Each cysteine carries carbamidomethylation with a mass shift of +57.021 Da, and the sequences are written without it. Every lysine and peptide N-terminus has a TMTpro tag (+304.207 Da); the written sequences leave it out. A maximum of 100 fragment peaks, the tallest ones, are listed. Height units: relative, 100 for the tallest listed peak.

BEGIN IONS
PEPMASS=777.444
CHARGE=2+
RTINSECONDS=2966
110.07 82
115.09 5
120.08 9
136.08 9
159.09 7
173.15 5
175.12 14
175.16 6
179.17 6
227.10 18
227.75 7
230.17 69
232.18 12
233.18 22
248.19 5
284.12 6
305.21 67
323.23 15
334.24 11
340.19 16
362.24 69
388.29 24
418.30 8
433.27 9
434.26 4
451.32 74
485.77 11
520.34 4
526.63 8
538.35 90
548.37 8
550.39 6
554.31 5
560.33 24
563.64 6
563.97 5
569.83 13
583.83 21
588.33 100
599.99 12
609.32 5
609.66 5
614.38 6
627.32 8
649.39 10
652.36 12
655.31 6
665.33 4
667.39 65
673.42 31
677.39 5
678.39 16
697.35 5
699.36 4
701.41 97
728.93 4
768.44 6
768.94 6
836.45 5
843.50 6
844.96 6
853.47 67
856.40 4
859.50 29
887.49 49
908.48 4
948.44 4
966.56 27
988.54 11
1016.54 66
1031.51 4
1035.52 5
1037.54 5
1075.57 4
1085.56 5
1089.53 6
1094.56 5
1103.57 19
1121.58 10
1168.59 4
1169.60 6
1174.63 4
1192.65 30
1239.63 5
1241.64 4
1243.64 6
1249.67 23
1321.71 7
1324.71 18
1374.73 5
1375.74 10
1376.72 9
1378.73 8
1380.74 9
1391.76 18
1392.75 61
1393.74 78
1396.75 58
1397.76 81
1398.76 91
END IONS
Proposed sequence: GPELWESK (99%)
Mods: only the fixed ones; Elemental formula: C59[13C]14H114N12[15N]4O20; Bond coverage: 6 of 7; From protein: WASH complex subunit 5 (WASHC5, Q12768); Organism: Homo sapiens; Precursor neutral mass: 1552.873 Da
Annotated peaks: 159.09 imm. W | 227.10 int. PE | 305.21 intact tag | 334.24 a1 | 340.19 int. PEL | 362.24 b1 | 451.32 y1 | 520.34 y2-H2O | 538.35 y2 | 560.33 a3 | 588.33 b3 | 649.39 y3-H2O | 655.31 int. PELWE | 667.39 y3 | 673.42 a4 | 701.41 b4 | 768.44 prec-H2O²⁺ | 768.94 prec-H2O²⁺ 13C | 836.45 y4-NH3 | 853.47 y4 | 859.50 a5 | 887.49 b5 | 966.56 y5 | 988.54 a6 | 1016.54 b6 | 1075.57 a7 | 1085.56 b7-H2O | 1103.57 b7 | 1174.63 y7-H2O | 1192.65 y7

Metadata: The sample was prepared from Homo sapiens. Peptides were produced with trypsin as the protease. Which fragmentation method? HCD.